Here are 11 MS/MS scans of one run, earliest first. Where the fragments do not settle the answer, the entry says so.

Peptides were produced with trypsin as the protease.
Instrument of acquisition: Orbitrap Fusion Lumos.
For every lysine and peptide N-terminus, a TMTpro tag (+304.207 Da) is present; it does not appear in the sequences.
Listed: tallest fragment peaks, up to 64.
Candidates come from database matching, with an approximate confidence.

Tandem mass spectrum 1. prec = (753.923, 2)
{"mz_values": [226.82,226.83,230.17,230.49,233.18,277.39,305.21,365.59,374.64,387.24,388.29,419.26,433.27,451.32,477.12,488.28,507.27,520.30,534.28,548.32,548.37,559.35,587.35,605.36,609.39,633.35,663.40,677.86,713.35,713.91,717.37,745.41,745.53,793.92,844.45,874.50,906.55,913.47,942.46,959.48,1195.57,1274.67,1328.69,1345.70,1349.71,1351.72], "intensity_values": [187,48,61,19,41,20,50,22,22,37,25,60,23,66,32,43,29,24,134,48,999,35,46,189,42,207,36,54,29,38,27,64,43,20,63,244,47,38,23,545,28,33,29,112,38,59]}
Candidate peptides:
1. NS(+27.99)VPNDPK (90%)
Calculated monoisotopic mass: 1505.8335 Da | Precursor neutral mass: 1505.831 Da
Ion assignments: cleaved tag (305.21) | b1 (419.26) | y1 (451.32) | b2 (534.28) | y2 (548.37) | a3 (605.36) | b3 (633.35) | y3 (663.40) | parent-NH3 2+ (745.41) | b5 (844.45) | y5 (874.50) | b6-NH3 (942.46) | b6 (959.48)

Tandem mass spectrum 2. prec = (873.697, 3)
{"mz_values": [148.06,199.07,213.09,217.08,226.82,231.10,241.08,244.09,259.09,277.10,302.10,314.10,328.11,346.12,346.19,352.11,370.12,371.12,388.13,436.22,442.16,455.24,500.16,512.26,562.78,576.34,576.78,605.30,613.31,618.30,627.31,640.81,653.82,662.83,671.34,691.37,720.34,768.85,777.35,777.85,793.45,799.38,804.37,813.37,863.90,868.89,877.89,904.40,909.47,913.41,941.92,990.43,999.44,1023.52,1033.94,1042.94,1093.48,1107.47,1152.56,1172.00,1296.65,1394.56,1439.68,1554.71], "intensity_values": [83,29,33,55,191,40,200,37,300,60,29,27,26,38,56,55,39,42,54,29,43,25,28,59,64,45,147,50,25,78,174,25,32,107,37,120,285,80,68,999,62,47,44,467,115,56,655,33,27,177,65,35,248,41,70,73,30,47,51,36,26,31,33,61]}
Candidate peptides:
1. RDDFANETADDAEAGDSEEEE (99%)
Calculated monoisotopic mass: 2618.0701 Da | Precursor neutral mass: 2618.069 Da
Ion assignments: y1 (148.06) | internal-SE-H2O (199.07) | internal-ET-H2O (213.09) | internal-SE (217.08) | internal-ET (231.10) | internal-NE (244.09) | y2-H2O (259.09) | y2 (277.10) | internal-ADD (302.10) | internal-SEE-H2O (328.11) | internal-SEE (346.12) | b3 2+ (346.19) | y3-H2O (388.13) | b5 2+ (455.24) | b6 2+ (512.26) | b2 (576.34) | b7 2+ (576.78) | b8-H2O 2+ (618.30) | b8 2+ (627.31) | b9-H2O 2+ (653.82) | b9 2+ (662.83) | b3 (691.37) | b10 2+ (720.34) | b11-H2O 2+ (768.85) | b11 2+ (777.85) | b12-H2O 2+ (804.37) | b12 2+ (813.37) | b13-H2O 2+ (868.89) | b13 2+ (877.89) | b14-H2O 2+ (904.40) | b5 (909.47) | b14 2+ (913.41) | b15 2+ (941.92) | b16-H2O 2+ (990.43) | b16 2+ (999.44) | b6 (1023.52) | b17-H2O 2+ (1033.94) | b17 2+ (1042.94) | b18 2+ (1107.47) | b7 (1152.56) | b19 2+ (1172.00) | b10 (1439.68) | b11 (1554.71)

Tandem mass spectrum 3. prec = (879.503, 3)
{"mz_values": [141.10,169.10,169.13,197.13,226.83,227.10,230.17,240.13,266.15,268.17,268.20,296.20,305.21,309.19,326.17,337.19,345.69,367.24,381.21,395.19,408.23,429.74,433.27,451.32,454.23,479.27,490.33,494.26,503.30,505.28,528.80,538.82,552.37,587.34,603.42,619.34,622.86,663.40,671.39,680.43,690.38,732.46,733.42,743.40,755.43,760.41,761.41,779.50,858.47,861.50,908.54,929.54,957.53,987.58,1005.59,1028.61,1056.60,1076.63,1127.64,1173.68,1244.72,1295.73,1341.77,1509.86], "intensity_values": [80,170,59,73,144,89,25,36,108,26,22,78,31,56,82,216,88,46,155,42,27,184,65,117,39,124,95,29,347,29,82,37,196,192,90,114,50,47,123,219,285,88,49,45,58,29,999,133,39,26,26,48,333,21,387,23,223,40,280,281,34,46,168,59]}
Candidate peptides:
1. QGEAAPVVAPAPAPAPEVQTK (99%)
Calculated monoisotopic mass: 2635.4830 Da | Precursor neutral mass: 2635.487 Da
Ion assignments: internal-AP-CO (141.10) | internal-AP (169.10) | internal-PV-CO (169.13) | internal-PV (197.13) | internal-PE (227.10) | internal-AAP (240.13) | internal-PAP (266.15) | internal-APV (268.17) | internal-PVV (296.20) | cleaved tag (305.21) | internal-PEV (326.17) | internal-APAP (337.19) | internal-APVV (367.24) | internal-PAPE (395.19) | b1 (433.27) | y1 (451.32) | internal-PEVQ (454.23) | internal-PAPEV (494.26) | y6 2+ (503.30) | internal-PAPAPA (505.28) | y7 2+ (538.82) | y2 (552.37) | y8 2+ (587.34) | b3 (619.34) | y9 2+ (622.86) | y3-NH3 (663.40) | y10 2+ (671.39) | y3 (680.43) | b4 (690.38) | a5 (733.42) | b5-H2O (743.40) | y12 2+ (755.43) | b5 (761.41) | y4 (779.50) | b6 (858.47) | y5 (908.54) | y16-H2O 2+ (929.54) | b7 (957.53) | y6-H2O (987.58) | y6 (1005.59) | a8 (1028.61) | b8 (1056.60) | y7 (1076.63) | b9 (1127.64) | y8 (1173.68) | y9 (1244.72) | b11 (1295.73) | y10 (1341.77) | y12 (1509.86)

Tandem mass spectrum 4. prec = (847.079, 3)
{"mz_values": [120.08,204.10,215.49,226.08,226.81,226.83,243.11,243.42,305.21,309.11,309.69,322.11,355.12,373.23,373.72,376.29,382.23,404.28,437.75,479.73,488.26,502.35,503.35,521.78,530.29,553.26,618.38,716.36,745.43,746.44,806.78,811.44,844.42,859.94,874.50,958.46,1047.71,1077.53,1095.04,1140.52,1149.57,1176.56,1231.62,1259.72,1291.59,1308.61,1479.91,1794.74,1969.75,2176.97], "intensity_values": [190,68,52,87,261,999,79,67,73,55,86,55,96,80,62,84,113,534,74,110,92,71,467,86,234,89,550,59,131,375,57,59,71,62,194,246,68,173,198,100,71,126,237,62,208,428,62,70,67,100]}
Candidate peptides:
1. VVDQQNAGDPAYRPMAGNFAN (99%)
Calculated monoisotopic mass: 2538.2246 Da | Precursor neutral mass: 2538.215 Da
Ion assignments: Imm-F (120.08) | y2 (204.10) | internal-QN (243.11) | cleaved tag (305.21) | a1 (376.29) | b1 (404.28) | internal-PAYR (488.26) | b2 (503.35) | b3 (618.38) | internal-PAYRPM (716.36) | b4 (746.44) | b13 2+ (859.94) | b5 (874.50) | b18 2+ (1095.04) | y10 (1140.52) | b9 (1231.62) | y12-NH3 (1291.59) | y12 (1308.61)

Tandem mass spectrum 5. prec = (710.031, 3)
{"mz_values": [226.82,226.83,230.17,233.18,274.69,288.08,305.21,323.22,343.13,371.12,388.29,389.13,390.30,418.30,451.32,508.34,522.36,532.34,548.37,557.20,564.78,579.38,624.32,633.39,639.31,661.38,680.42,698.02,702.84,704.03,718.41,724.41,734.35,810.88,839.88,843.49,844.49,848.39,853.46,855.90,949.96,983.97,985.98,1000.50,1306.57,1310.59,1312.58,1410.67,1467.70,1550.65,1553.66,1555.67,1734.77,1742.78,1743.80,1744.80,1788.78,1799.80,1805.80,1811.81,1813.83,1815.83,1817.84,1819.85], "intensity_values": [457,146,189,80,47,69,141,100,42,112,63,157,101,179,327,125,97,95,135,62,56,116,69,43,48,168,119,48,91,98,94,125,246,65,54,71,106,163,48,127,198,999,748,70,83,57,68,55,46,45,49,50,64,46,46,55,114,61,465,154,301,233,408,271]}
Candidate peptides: unidentified
Precursor neutral mass: 2127.071 Da

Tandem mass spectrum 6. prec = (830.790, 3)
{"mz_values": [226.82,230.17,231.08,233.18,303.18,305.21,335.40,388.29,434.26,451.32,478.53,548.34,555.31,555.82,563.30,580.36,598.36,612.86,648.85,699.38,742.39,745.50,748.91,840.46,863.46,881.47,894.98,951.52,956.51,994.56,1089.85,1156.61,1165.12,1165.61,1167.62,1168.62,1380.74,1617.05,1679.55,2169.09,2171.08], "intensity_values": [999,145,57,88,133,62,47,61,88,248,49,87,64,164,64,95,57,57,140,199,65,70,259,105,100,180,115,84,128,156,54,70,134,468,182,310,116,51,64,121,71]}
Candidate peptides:
1. EEKDGETVIS(+27.99)WEK (90%)
Calculated monoisotopic mass: 2489.3471 Da | Precursor neutral mass: 2489.348 Da
Ion assignments: cleaved tag (305.21) | b1 (434.26) | y1 (451.32) | b4 2+ (555.82) | b2 (563.30) | y2 (580.36) | b6 2+ (648.85) | b7 2+ (699.38) | b8 2+ (748.91) | y4-H2O (863.46) | y4 (881.47) | y5 (994.56) | y9 (1380.74)

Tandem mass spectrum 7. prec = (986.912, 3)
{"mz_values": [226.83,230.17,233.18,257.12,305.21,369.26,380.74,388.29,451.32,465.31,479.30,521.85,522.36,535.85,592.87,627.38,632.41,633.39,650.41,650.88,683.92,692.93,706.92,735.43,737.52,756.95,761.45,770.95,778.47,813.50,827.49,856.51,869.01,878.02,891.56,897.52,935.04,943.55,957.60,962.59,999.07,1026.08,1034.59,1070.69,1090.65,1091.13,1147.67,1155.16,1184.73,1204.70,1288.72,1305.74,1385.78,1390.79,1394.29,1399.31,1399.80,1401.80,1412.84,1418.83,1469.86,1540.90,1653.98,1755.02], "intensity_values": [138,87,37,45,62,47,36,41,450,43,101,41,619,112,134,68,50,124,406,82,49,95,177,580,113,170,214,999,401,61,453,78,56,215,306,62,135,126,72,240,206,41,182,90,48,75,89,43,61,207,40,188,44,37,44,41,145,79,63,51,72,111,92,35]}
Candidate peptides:
1. KGYINS(+27.99)LGALTGGQALQQAK (90%)
Calculated monoisotopic mass: 2957.7120 Da | Precursor neutral mass: 2957.714 Da
Ion assignments: internal-QQ (257.12) | cleaved tag (305.21) | b1 2+ (369.26) | y1 (451.32) | b3 2+ (479.30) | y2 (522.36) | b4 2+ (535.85) | b5 2+ (592.87) | y3-H2O (632.41) | y3-NH3 (633.39) | y3 (650.41) | b7 2+ (706.92) | b8 2+ (735.43) | b1 (737.52) | y4-NH3 (761.45) | b9 2+ (770.95) | y4 (778.47) | b10 2+ (827.49) | b11-H2O 2+ (869.01) | b11 2+ (878.02) | y5 (891.56) | b12-H2O 2+ (897.52) | b13 2+ (935.04) | b3 (957.60) | y6 (962.59) | b14 2+ (999.07) | b15-NH3 2+ (1026.08) | b15 2+ (1034.59) | b4 (1070.69) | y7 (1090.65) | b16 2+ (1091.13) | y8 (1147.67) | b17 2+ (1155.16) | b5 (1184.73) | y9 (1204.70) | y10-NH3 (1288.72) | y10 (1305.74) | y11-NH3 (1401.80) | b7 (1412.84) | y11 (1418.83) | b8 (1469.86) | b9 (1540.90) | b10 (1653.98) | b11 (1755.02)

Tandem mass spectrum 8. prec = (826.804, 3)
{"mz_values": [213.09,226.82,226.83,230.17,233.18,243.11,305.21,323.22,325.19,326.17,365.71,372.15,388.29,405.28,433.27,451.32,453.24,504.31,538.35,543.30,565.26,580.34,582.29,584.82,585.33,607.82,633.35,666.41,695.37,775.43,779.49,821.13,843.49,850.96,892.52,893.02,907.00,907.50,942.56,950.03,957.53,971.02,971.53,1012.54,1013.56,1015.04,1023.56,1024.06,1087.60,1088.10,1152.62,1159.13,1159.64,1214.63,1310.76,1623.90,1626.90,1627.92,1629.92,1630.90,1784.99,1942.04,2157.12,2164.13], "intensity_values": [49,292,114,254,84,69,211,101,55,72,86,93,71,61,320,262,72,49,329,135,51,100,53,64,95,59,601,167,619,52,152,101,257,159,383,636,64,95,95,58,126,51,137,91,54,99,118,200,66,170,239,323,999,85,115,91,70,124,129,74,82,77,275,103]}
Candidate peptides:
1. QFDFGLRPSLAYLQSK (70%)
2. QFDFGLRPSIAYLQSK (30%)
Precursor neutral mass: 2477.390 Da
Ion assignments, assuming the first: cleaved tag (305.21) | a1 (405.28) | b1 (433.27) | y1 (451.32) | y2 (538.35) | b2 (580.34) | b7 2+ (584.82) | b8 2+ (633.35) | y3 (666.41) | b3 (695.37) | y4 (779.49) | parent-NH3 3+ (821.13) | y13 2+ (892.52) | y13 2+ isotope (893.02) | b13 2+ (907.00) | b13 2+ isotope (907.50) | y5 (942.56) | y14 2+ (950.03) | b14 2+ (971.02) | b6 (1012.54) | y15 2+ (1023.56) | y15 2+ isotope (1024.06) | y9 (1310.76)

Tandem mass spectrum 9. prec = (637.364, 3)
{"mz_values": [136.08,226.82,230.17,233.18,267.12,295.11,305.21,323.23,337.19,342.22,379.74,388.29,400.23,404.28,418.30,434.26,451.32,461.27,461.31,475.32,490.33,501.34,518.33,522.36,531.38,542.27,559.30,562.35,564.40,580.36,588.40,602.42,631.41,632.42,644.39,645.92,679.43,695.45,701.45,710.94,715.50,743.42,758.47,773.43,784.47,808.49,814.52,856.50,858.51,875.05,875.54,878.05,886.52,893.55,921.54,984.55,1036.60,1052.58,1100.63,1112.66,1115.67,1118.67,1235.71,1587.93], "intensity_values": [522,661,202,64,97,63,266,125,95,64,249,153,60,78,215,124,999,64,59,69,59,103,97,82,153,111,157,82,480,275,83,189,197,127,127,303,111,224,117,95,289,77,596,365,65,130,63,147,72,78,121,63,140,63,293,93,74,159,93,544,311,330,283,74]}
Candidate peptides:
1. PVTVGYMYMLK (99%)
Calculated monoisotopic mass: 1909.0702 Da | Precursor neutral mass: 1909.070 Da
Ion assignments: Imm-Y (136.08) | cleaved tag (305.21) | y1 (451.32) | b2 (501.34) | y2 (564.40) | y3 (695.45) | b4 (701.45) | b5 (758.47) | y4 (858.51) | a6 (893.55) | b6 (921.54) | b7 (1052.58)

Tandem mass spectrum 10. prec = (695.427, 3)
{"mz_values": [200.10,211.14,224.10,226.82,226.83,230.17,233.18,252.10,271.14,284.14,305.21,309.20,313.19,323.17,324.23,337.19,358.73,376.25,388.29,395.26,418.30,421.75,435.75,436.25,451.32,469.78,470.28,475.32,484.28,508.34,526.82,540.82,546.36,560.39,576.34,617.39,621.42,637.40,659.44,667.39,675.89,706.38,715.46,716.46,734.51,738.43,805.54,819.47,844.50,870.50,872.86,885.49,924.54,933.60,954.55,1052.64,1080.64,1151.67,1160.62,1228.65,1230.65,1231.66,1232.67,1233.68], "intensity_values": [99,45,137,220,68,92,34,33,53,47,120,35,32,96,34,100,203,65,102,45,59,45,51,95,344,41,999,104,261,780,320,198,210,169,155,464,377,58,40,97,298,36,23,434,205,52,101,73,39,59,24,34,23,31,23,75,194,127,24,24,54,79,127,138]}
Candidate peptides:
1. AVAAVN(-17.03)GPIAQALIGK (35%)
2. AVAAVN(-17.03)GPIAQAILGK (35%)
Precursor neutral mass: 2083.259 Da
Ion assignments, assuming the first: internal-N(-17.03)GP (252.10) | internal-AQA (271.14) | cleaved tag (305.21) | internal-IAQ (313.19) | b1 (376.25) | y1 (451.32) | b2 (475.32) | y2 (508.34) | b3 (546.36) | b4 (617.39) | y3 (621.42) | b5 (716.46) | y4 (734.51) | y5 (805.54) | b7 (870.50) | y6 (933.60) | a9 (1052.64) | b9 (1080.64) | b10 (1151.67)

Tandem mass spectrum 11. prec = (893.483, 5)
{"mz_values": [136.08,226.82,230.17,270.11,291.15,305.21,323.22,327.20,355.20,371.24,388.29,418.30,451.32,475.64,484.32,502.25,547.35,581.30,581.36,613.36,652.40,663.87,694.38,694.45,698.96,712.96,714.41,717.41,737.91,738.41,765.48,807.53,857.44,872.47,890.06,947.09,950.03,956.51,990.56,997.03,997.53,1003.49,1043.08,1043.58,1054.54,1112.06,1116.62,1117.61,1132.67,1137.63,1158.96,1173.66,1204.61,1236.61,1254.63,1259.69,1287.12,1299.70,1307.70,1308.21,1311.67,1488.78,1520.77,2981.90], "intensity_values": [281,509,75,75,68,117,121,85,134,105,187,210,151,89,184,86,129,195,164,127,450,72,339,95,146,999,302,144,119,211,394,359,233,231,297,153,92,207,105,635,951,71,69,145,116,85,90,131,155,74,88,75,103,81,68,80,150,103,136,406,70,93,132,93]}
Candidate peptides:
1. IYAILNKPTGVLTTM(+15.99)DDPHDRPTVAEYLTELPVR (90%)
Calculated monoisotopic mass: 4462.4067 Da | Precursor neutral mass: 4462.379 Da
Ion assignments: Imm-Y (136.08) | cleaved tag (305.21) | internal-PTGV (355.20) | y3 (371.24) | b1 (418.30) | y4 (484.32) | b2 (581.36) | y5 (613.36) | b3 (652.40) | b7 2+ (712.96) | y6 (714.41) | b4 (765.48) | b11 2+ (890.06) | y8 (990.56) | y17 2+ (997.03) | y17 2+ isotope (997.53) | y18 2+ (1054.54) | y19 2+ (1112.06) | parent 4+ (1116.62)